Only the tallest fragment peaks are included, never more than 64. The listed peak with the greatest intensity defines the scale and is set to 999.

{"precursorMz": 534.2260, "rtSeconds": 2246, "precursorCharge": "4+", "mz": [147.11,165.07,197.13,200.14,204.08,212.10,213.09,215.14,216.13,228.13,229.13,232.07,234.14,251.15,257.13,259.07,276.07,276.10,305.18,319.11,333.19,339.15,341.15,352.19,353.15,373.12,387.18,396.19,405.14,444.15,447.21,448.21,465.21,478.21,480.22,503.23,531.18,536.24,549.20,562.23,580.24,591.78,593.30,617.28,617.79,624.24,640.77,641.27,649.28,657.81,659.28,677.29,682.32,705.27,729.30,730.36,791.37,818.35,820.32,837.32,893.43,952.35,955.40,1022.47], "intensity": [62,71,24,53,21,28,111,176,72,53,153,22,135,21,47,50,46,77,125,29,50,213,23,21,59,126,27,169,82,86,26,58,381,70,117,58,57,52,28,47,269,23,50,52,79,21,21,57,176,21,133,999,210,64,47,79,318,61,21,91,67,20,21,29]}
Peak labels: y1 +K = 147.11, y2 +S = 234.14, y3 +A = 305.18, y4 +C(cam) = 465.21, y5 +D = 580.24, y6 +P = 677.29, y6(2+) = 339.15, y7 +C(cam) = 837.32, y8 +D = 952.35, b2 +M(ox)Q = 276.10, b3 +E = 405.14, b5 +YH = 705.27, b6 +I = 818.35, b7 +H = 955.40, b7(2+) = 478.21, b10(2+) +NLD = 649.28, b11(2+) +C(cam) = 729.30, y2-18 = 216.13, y5-18 = 562.23, y6-18 = 659.28, b2-64 = 212.10, b2-17 = 259.07, b3-64 = 341.15, b10-17(2+) = 640.77, internal-NL-28 = 200.14, internal-C(cam)A-28 = 204.08, internal-PD = 213.09, internal-NL = 228.13, internal-C(cam)A = 232.07, internal-HI = 251.15, internal-DC(cam) = 276.07, internal-C(cam)AS = 319.11, internal-DC(cam)P = 373.12, internal-PDC(cam)A = 444.15, internal-HNLD = 480.22, internal-PDC(cam)AS = 531.18
Possible sequences:
#1 M(ox)QEYHIHNLDC(cam)PDC(cam)ASK: 0.99
Mass error: +1.6 ppm | Backbone bonds with an ion: 13 of 16 | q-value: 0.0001 | Species: Helicobacter pylori | Residues the ladder does not order: M1-Q2, Y4-H5, N8-L9

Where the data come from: Experimental condition: organism: Helicobacter pylori. The peptides result from digestion with trypsin.